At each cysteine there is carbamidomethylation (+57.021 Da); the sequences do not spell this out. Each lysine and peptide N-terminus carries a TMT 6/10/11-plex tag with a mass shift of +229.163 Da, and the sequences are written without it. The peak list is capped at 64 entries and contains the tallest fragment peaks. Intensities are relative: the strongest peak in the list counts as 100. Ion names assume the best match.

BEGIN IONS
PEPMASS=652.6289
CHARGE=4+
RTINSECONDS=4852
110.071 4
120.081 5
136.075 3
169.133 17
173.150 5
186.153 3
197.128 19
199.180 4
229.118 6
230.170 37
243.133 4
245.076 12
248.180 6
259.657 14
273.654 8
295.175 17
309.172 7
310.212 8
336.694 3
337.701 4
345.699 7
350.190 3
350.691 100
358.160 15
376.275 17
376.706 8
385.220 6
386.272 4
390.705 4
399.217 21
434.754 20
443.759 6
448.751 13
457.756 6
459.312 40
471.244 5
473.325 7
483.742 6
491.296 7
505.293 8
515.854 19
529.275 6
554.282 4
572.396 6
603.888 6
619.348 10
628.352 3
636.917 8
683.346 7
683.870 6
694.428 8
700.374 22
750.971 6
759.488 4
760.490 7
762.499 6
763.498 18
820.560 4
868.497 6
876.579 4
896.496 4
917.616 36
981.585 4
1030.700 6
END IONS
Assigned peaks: 376.275 y(1), 820.560 y(3), 917.616 y(4), 459.312 y(4)++, 1030.700 y(5), 515.854 y(5)++, 572.396 y(6)++, 636.917 y(7)++, 694.428 y(8)++, 750.971 y(9)++, 386.272 b(1), 273.654 b(2)++, 309.172 b(3)++, 554.282 b(7)++, 529.275 b(2)-NH3, 700.374 b(4)-H3PO4, 350.691 b(4)-H3PO4++, 399.217 b(5)-H3PO4++, 896.496 b(6)-H3PO4, 448.751 b(6)-H3PO4++, 505.293 b(7)-H3PO4++, 619.348 b(9)-H3PO4++, 683.870 b(10)-H3PO4++, 169.133 int PV-CO, 197.128 int PV, 229.118 int ID, 243.133 int EI, 245.076 int DE, 310.212 int PVI, 358.160 int IDE, 471.244 int IIDE, 230.170 intact tag
Likeliest peptide: RCAT[Phospho]PVIIDEILPSKK
Confidence: firm
Modified residues: phosphorylation on T4 | Monoisotopic mass: 2606.4839 Da | Matched intensity: 69% | Source protein: Targeting protein for Xklp2 (TPX2, Q9ULW0) | Location: 144-159 | Taxon: Homo sapiens | Residues whose order the peaks leave open: T4-I7, S14-K15

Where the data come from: The sample comes from Homo sapiens. Digestion was done with trypsin. Instrument used: Q Exactive.